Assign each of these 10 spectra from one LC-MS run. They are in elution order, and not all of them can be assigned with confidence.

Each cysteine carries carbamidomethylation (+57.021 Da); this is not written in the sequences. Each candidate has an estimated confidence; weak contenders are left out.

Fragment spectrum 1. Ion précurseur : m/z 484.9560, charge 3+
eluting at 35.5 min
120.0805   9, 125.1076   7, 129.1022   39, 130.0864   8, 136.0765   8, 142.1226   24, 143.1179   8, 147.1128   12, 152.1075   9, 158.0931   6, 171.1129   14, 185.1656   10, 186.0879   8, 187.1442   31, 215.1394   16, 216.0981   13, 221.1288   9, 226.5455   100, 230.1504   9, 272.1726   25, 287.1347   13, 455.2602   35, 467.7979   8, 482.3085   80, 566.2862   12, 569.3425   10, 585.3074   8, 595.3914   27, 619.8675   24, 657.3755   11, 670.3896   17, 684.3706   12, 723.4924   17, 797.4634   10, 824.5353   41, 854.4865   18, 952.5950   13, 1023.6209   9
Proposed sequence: LTTNAQTKLPIPR
Probability correct: 0.99
Molecular formula: C64H113N19O19 | Monoisotopic mass: 1451.8460 Da | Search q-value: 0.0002
Annotation: 272.1726 [y2], 482.3085 [y4], 595.3914 [y5], 723.4924 [y6], 824.5353 [y7], 952.5950 [y8], 569.3425 [y10++], 619.8675 [y11++], 670.3896 [y12++], 215.1394 [b2], 158.0931 [y1-NH3], 467.7979 [y8-H2O++], 187.1442 [a2], 186.0879 [int(NA)], 216.0981 [int(TN)], 230.1504 [int(TK)], 287.1347 [int(TNA)]

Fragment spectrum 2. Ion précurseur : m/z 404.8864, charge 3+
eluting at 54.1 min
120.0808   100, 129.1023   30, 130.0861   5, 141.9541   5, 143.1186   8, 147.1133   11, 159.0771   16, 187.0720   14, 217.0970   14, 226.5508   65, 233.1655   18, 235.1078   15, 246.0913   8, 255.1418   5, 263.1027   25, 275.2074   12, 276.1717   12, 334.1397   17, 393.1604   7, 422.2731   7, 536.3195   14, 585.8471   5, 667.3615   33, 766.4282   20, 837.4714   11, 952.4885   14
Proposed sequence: IFDAVMNFKK
Probability correct: 0.99
Molecular formula: C57H89N13O14S | Monoisotopic mass: 1211.6373 Da | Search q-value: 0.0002
Annotation: 147.1133 [y1], 275.2074 [y2], 422.2731 [y3], 536.3195 [y4], 667.3615 [y5], 766.4282 [y6], 837.4714 [y7], 952.4885 [y8], 129.1023 [y1-H2O], 130.0861 [y1-NH3], 233.1655 [a2], 159.0771 [int(DA-CO)], 187.0720 [int(DA)], 235.1078 [int(FD-CO)], 246.0913 [int(MN)], 263.1027 [int(FD)], 276.1717 [int(FK)], 334.1397 [int(FDA)], 393.1604 [int(MNF)], 120.0808 [imm(F)]

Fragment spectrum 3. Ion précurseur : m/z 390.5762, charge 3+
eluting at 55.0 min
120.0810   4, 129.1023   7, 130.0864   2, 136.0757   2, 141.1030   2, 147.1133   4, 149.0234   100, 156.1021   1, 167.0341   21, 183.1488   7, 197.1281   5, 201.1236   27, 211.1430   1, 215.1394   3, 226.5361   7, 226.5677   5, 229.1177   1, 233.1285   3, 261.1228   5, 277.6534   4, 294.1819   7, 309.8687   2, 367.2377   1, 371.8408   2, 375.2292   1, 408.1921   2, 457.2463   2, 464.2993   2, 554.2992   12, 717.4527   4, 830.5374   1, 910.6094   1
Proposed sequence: ELPITLKLDK
Probability correct: 0.90
Molecular formula: C54H96N12O16 | Monoisotopic mass: 1168.7067 Da | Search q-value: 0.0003
Annotation: 147.1133 [y1], 375.2292 [y3], 717.4527 [y6], 830.5374 [y7], 464.2993 [y8++], 309.8687 [y8+++], 129.1023 [y1-H2O], 130.0864 [y1-NH3], 215.1394 [a2]

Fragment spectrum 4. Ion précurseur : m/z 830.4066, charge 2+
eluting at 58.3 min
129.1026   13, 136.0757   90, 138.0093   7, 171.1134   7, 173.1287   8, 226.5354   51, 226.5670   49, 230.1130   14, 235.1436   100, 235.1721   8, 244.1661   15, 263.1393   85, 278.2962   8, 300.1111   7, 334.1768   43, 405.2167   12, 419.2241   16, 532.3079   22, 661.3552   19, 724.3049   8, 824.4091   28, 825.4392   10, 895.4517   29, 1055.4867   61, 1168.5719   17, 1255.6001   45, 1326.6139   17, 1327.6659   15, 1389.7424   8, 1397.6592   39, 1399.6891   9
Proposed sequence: YVAASLCAYELSGQK
Probability correct: 0.99
Molecular formula: C73H114N18O24S | Monoisotopic mass: 1658.7974 Da | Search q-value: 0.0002
Annotation: 419.2241 [y4], 532.3079 [y5], 661.3552 [y6], 824.4091 [y7], 895.4517 [y8], 1055.4867 [y9], 1168.5719 [y10], 1255.6001 [y11], 1326.6139 [y12], 1397.6592 [y13], 263.1393 [b2], 334.1768 [b3], 405.2167 [b4], 129.1026 [y1-H2O], 235.1436 [a2], 171.1134 [int(VA)], 230.1130 [int(AAS)], 136.0757 [imm(Y)]

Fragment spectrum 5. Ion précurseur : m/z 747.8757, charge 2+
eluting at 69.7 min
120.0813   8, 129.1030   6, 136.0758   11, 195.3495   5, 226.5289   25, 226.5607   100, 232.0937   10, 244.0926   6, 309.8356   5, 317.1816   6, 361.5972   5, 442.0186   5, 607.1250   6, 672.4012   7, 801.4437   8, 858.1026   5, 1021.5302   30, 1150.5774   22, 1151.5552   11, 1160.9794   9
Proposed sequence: SGSIEGYELAEALR
Probability correct: 0.90
Molecular formula: C64H103N17O24 | Monoisotopic mass: 1493.7362 Da | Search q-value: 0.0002
Annotation: 672.4012 [y6], 801.4437 [y7], 1021.5302 [y9], 1150.5774 [y10], 232.0937 [b3], 136.0758 [imm(Y)]

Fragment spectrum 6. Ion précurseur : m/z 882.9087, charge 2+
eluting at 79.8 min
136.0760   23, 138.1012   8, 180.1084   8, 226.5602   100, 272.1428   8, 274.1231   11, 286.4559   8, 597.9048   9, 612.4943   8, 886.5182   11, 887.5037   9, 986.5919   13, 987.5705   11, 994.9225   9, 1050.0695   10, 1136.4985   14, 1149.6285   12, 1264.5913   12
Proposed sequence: AAMLNQYFAQMYEGK
Probability correct: 0.60
Alternative assignments: anything else [0.40]
Annotation: 1136.4985 [y9], 1264.5913 [y10], 274.1231 [b3], 136.0760 [imm(Y)]

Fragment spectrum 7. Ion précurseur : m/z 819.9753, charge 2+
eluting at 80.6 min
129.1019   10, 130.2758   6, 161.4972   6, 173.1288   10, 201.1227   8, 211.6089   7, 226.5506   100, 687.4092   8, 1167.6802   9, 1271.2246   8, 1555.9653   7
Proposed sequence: TVSAINGPLVVLDNVK
Probability correct: 0.60
Alternative assignments: anything else [0.40]
Annotation: 687.4092 [y6], 1167.6802 [y11], 201.1227 [b2], 129.1019 [y1-H2O], 173.1288 [a2]

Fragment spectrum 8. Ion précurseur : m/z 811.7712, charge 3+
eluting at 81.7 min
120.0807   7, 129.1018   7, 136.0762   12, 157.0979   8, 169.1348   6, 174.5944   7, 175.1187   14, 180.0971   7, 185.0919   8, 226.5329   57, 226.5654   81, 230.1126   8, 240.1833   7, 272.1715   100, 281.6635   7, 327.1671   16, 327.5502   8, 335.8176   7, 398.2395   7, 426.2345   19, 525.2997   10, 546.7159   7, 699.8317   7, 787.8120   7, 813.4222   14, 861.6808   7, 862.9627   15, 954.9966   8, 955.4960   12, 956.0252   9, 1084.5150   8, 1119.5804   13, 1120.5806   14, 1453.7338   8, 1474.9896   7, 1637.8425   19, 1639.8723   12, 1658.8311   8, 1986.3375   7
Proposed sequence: VPSAAVPSPQTLEALENLTKDPR
Probability correct: 0.60
Alternative assignments: anything else [0.40]
Annotation: 175.1187 [y1], 272.1715 [y2], 862.9627 [y15++], 954.9966 [y17++], 426.2345 [b5], 525.2997 [b6], 169.1348 [a2], 398.2395 [a5], 230.1126 [int(SAA)], 327.1671 [int(PQT)], 955.4960 [y17++ iso1]

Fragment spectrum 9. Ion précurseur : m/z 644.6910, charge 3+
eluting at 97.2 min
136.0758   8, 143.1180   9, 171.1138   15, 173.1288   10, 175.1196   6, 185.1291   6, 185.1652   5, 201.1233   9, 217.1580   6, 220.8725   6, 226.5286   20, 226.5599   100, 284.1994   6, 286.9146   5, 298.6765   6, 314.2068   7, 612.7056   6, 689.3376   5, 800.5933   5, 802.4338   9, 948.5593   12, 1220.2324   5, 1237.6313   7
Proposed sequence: VALAVLEGLTYLYDVHR
Probability correct: 0.90
Molecular formula: C90H142N22O25 | Monoisotopic mass: 1931.0516 Da | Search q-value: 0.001
Annotation: 175.1196 [y1], 689.3376 [y5], 802.4338 [y6], 171.1138 [b2], 284.1994 [b3], 143.1180 [a2], 136.0758 [imm(Y)]

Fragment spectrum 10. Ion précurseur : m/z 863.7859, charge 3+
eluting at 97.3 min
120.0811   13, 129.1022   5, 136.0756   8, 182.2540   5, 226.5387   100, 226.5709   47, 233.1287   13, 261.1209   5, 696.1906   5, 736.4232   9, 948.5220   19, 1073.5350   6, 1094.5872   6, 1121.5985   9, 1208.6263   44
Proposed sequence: TKFALGLFENPYPYPDYLATLR
Probability correct: 0.60
Alternative assignments: anything else [0.40]
Annotation: 736.4232 [y6], 948.5220 [y8], 1208.6263 [y10], 1121.5985 [b10], 120.0811 [imm(F)], 136.0756 [imm(Y)]

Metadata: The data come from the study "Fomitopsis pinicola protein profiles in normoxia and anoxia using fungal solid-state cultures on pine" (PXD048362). The biological source of the sample is Fomitopsis pinicola. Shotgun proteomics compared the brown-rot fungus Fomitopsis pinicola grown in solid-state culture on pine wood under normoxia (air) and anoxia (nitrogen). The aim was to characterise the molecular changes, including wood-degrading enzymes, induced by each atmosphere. The proteins were cleaved with trypsin. The measurements were made on Orbitrap Exploris 480.